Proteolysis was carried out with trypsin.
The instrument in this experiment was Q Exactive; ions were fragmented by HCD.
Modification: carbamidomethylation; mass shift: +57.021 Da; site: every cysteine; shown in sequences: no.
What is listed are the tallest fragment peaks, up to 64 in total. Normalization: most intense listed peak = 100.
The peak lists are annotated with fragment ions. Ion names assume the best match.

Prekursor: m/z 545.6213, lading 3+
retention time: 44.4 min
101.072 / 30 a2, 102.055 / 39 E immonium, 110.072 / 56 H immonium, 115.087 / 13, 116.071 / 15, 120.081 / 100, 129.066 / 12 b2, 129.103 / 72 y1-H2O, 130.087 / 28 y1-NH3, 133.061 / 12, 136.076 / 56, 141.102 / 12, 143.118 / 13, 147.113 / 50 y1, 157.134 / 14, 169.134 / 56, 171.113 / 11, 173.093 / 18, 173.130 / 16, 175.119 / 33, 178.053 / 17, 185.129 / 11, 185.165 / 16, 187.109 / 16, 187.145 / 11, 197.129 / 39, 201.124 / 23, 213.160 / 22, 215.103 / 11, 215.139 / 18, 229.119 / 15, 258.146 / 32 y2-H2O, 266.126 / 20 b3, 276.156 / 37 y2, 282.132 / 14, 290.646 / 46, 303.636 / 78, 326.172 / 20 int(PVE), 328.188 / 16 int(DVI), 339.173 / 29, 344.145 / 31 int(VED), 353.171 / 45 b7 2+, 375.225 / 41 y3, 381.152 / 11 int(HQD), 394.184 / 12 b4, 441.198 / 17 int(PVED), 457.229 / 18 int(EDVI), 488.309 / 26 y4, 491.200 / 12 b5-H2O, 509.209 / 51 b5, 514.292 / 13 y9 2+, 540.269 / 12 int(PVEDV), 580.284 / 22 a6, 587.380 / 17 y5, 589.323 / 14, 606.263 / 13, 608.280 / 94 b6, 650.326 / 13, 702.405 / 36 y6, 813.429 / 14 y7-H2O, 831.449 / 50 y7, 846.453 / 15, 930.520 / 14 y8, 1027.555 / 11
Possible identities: {"AGHQDVPVEDVIVEK": 0.99}
Modified residues: none
Monoisotopic mass: 1633.8312 Da
Backbone bonds with an ion: 13 of 14
Order not fixed by the main ion series: A1-G2